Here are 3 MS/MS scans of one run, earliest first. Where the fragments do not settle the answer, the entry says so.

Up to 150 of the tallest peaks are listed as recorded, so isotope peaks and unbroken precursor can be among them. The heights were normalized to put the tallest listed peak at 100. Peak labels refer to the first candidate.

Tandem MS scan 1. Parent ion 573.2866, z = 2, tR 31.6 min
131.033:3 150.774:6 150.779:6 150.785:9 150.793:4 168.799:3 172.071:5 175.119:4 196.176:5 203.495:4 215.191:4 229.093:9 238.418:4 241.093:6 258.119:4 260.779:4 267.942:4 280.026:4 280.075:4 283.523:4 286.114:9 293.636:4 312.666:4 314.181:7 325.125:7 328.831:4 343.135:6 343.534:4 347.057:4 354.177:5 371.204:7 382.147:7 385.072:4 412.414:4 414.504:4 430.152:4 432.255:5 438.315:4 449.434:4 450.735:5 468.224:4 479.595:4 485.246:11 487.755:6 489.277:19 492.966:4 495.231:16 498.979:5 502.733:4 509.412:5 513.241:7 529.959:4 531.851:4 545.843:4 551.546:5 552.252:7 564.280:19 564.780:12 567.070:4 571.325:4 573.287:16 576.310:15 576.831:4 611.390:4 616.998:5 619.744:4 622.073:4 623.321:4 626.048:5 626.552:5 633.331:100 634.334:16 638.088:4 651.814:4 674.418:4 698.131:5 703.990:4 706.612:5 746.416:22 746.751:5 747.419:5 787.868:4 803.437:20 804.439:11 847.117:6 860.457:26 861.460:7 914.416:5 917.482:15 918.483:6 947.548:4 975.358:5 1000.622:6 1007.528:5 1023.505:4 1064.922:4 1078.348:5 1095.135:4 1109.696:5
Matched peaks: no assignments
Hits: no reliable match

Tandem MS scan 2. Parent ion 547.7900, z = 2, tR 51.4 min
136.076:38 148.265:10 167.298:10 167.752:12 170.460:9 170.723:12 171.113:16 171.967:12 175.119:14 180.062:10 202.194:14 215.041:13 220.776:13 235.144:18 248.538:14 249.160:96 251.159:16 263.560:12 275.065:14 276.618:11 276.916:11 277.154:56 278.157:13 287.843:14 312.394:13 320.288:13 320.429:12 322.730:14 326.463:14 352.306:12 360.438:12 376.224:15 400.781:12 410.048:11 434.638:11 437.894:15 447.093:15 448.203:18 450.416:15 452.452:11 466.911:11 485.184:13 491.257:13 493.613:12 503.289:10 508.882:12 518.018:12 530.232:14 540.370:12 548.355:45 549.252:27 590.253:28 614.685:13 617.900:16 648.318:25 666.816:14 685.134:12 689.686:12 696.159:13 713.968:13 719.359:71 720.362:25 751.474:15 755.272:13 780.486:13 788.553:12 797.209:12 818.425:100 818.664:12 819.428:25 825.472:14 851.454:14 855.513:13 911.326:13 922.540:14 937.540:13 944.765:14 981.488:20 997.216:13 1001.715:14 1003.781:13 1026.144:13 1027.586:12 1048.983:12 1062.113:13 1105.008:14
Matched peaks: no assignments
Hits: no confident match

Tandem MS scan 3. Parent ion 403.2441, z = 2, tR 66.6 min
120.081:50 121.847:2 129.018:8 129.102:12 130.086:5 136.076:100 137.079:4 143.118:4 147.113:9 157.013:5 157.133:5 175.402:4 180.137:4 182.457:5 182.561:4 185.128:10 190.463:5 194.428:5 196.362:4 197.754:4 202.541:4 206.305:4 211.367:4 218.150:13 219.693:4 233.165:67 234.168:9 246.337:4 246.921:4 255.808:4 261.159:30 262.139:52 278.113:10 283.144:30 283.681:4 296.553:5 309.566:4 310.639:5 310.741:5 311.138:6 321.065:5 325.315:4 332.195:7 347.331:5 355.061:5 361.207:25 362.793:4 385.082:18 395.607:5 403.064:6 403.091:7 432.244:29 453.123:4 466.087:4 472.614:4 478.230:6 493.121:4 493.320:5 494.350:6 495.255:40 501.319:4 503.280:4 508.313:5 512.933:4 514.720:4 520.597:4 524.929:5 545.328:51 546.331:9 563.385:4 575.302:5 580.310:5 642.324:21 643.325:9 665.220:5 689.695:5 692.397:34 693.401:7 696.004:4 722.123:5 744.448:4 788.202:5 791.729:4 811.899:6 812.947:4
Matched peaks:
147.113 → y1 +K
262.139 → y2 +D
361.207 → y3 +V
432.244 → y4 +A
545.328 → y5 +L
692.397 → y6 +F
261.159 → b2 +IF
129.102 → y1-H2O
130.086 → y1-NH3
233.165 → a2
157.133 → int LA-CO
185.128 → int LA
332.195 → int FLA
120.081 → Imm-F
234.168 → a2 isotope
546.331 → y5 isotope
693.401 → y6 isotope
Hits:
* IFLAVDK, 95%
Error: -1.1 ppm

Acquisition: The sample was sourced from Chlamydomonas reinhardtii. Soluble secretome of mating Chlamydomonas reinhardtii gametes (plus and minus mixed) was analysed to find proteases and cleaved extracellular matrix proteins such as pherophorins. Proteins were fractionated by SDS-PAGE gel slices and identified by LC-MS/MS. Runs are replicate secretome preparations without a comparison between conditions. Proteins were proteolysed with trypsin. Source instrument: Orbitrap Fusion.